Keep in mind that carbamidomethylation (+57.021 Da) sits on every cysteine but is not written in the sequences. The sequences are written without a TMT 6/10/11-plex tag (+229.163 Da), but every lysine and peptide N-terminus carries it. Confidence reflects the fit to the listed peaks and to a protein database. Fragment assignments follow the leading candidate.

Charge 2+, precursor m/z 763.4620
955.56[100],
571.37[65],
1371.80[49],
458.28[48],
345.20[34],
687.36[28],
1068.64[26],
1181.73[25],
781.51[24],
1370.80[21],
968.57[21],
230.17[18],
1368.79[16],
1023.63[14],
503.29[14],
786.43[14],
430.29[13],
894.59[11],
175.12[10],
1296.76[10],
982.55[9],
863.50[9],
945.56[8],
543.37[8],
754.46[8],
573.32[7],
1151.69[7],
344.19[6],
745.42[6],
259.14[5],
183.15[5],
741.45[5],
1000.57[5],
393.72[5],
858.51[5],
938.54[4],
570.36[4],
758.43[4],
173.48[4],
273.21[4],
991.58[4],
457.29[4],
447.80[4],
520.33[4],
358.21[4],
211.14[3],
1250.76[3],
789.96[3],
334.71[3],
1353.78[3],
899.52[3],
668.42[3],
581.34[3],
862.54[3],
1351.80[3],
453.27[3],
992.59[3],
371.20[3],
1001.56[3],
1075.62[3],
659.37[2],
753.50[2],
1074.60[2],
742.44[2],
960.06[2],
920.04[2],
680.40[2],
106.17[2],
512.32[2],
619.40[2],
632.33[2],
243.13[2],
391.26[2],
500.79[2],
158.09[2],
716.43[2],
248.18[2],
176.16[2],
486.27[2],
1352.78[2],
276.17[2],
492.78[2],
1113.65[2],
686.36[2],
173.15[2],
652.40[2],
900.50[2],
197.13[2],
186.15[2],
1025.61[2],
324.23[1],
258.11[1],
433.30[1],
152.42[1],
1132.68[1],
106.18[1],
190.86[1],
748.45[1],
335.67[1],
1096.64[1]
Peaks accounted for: {"y1 +R": 175.12, "y2 +T": 276.17, "y4 +QV": 503.29, "y6 +LE": 745.42, "y7 +I": 858.51, "y8 +P": 955.56, "y9 +I": 1068.64, "y10 +I": 1181.73, "b1 +D": 345.20, "b2 +I": 458.28, "b3 +I": 571.37, "b4 +P": 668.42, "b5 +I": 781.51, "b6 +L": 894.59, "b7 +E": 1023.63, "b8 +Q": 1151.69, "b9 +V": 1250.76, "b10 +T": 1351.80, "y1-NH3": 158.09, "y2-NH3": 259.14, "y3-NH3": 358.21, "y4-NH3": 486.27, "y8-NH3": 938.54, "a2": 430.29, "a3": 543.37, "prec-H2O++": 754.46, "internal-IP-CO": 183.15, "internal-IP": 211.14, "internal-LE": 243.13, "internal-EQ": 258.11, "internal-IIP": 324.23, "internal-PILE": 453.27, "internal-PILEQ": 581.34, "internal-PILEQV": 680.40, "whole tag": 230.17}
Matches:
1. DIIPILEQVTR: very high
Error: +1.1 ppm
Bonds covered: 10 of 10
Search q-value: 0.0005
Order not fixed by the main ion series: none

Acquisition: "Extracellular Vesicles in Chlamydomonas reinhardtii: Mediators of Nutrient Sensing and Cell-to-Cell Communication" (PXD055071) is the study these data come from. Sampled organism(s): Chlamydomonas reinhardtii. Sample details: material: extracellular vesicles from culture medium. Proteolytic enzyme: trypsin. Peptides were fragmented with HCD and the spectra were recorded on Orbitrap Fusion.